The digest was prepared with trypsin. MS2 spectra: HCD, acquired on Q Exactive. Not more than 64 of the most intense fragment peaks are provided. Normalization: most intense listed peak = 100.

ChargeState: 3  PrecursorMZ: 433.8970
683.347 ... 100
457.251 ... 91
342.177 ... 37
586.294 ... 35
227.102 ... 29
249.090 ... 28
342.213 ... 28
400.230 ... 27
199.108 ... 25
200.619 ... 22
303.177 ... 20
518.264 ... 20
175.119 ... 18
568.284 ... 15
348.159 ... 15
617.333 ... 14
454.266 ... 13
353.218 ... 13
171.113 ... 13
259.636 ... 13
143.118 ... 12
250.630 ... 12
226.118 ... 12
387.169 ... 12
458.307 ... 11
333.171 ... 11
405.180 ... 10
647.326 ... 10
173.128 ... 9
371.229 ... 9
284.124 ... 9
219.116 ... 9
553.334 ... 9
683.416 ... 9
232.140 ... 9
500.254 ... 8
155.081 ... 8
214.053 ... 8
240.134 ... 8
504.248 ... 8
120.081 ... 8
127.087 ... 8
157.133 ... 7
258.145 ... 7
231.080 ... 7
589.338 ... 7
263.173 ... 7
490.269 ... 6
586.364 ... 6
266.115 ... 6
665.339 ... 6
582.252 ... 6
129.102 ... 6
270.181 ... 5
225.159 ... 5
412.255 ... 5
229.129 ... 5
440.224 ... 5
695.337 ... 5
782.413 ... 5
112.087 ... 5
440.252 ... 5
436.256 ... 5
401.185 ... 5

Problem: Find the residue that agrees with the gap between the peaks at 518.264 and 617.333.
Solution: Spacing 99.069 -> valine (V), residue mass 99.068.

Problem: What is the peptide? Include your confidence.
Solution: IGVTM[+15.9949]VPEGPAGR
Chance of being right: 99%

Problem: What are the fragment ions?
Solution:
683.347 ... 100 y7
457.251 ... 91 y5
342.177 ... 37 y7^2+
586.294 ... 35 y6
227.102 ... 29 internal-PE
249.090 ... 28 internal-TM[+15.9949]
342.213 ... 28 ?
400.230 ... 27 y4
199.108 ... 25 internal-PE-28
200.619 ... 22 y4^2+
303.177 ... 20 y3
518.264 ... 20 b5
175.119 ... 18 y1
568.284 ... 15 y6-18
348.159 ... 15 internal-VTM[+15.9949]
617.333 ... 14 b6
454.266 ... 13 b5-64
353.218 ... 13 b4-18
171.113 ... 13 b2
259.636 ... 13 ?
143.118 ... 12 a2
250.630 ... 12 ?
226.118 ... 12 internal-GPA
387.169 ... 12 ?
458.307 ... 11 ?
333.171 ... 11 y7-18^2+
405.180 ... 10 internal-GVTM[+15.9949]
647.326 ... 10 ?
173.128 ... 9 ?
371.229 ... 9 b4
284.124 ... 9 internal-PEG
219.116 ... 9 ?
553.334 ... 9 b6-64
683.416 ... 9 ?
232.140 ... 9 y2
500.254 ... 8 b5-18
155.081 ... 8 internal-GP
214.053 ... 8 ?
240.134 ... 8 internal-GVT-18
504.248 ... 8 ?
120.081 ... 8 ?
127.087 ... 8 internal-GP-28
157.133 ... 7 ?
258.145 ... 7 internal-GVT
231.080 ... 7 internal-TM[+15.9949]-18
589.338 ... 7 a6
263.173 ... 7 ?
490.269 ... 6 a5
586.364 ... 6 ?
266.115 ... 6 internal-PEG-18
665.339 ... 6 y7-18
582.252 ... 6 ?
129.102 ... 6 ?
270.181 ... 5 b3
225.159 ... 5 ?
412.255 ... 5 ?
229.129 ... 5 y5^2+
440.224 ... 5 y5-17
695.337 ... 5 ?
782.413 ... 5 y8
112.087 ... 5 Imm-R-17
440.252 ... 5 ?
436.256 ... 5 ?
401.185 ... 5 ?